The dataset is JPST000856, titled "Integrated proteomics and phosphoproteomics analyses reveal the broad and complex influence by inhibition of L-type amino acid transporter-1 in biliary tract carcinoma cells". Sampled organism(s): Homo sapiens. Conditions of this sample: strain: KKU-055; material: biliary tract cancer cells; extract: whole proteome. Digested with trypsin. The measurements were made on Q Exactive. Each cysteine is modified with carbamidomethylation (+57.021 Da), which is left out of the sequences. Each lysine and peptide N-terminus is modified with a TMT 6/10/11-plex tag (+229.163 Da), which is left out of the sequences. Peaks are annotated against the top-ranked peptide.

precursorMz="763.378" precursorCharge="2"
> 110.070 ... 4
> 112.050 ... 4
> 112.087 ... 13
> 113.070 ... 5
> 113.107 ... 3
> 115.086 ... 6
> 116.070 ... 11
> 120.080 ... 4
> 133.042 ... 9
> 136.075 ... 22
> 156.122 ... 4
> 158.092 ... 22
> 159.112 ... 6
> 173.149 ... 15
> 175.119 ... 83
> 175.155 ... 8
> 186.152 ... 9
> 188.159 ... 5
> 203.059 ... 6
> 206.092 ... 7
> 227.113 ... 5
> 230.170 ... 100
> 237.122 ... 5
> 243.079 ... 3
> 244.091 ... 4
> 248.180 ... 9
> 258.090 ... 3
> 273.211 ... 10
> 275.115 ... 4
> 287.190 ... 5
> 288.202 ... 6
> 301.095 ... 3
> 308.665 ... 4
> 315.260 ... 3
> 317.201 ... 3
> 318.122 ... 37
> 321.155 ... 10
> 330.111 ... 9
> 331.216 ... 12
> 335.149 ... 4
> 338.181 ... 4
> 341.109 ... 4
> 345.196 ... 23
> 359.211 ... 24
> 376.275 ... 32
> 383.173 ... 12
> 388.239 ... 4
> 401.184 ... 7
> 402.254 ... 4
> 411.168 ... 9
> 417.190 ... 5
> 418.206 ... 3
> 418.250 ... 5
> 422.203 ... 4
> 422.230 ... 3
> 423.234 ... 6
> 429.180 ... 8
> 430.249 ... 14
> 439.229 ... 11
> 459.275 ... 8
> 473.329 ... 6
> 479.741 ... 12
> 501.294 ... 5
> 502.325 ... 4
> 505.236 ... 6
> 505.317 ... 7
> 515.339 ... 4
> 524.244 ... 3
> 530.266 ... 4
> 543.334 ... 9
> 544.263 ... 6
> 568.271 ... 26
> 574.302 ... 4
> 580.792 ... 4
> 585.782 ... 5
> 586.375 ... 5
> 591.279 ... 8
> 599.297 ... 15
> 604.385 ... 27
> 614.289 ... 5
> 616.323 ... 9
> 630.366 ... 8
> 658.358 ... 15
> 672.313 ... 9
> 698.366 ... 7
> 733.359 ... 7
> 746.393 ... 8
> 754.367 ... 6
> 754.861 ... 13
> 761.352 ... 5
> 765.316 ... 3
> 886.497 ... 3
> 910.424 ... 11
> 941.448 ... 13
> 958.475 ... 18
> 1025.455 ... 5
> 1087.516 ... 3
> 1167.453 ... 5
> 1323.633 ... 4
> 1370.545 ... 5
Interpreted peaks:
175.119,y1+
338.181,y2+
439.229,y3+
568.271,y4+
910.424,y7+
1025.455,y8+
591.279,y9++
345.196,b1+
501.294,b2+
616.323,b3+
422.230,b5++
958.475,b6+
479.741,b6++
1087.516,b7+
544.263,b7++
158.092,y1-NH3+
321.155,y2-NH3+
422.203,y3-NH3+
599.297,b3-NH3+
698.366,b4-NH3+
941.448,b6-NH3+
585.782,b8-H2O++
317.201,a1+
754.367,parent-H2O++
754.861,parent-NH3++
112.087,immonium R-NH3
136.075,immonium Y
230.170,whole tag
Suggested sequence: DRDVQDETYR
P(correct): 99%
Alternative assignments: n/a
Molecular formula: C60[13C]4H101N18[15N]O24
Intensity explained: 46%
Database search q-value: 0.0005
From protein: Pseudouridylate synthase 1 homolog (PUS1, Q9Y606)
Protein's organism: Homo sapiens
Precursor neutral mass: 1524.741 Da
Order not fixed by the main ion series: V4-Q5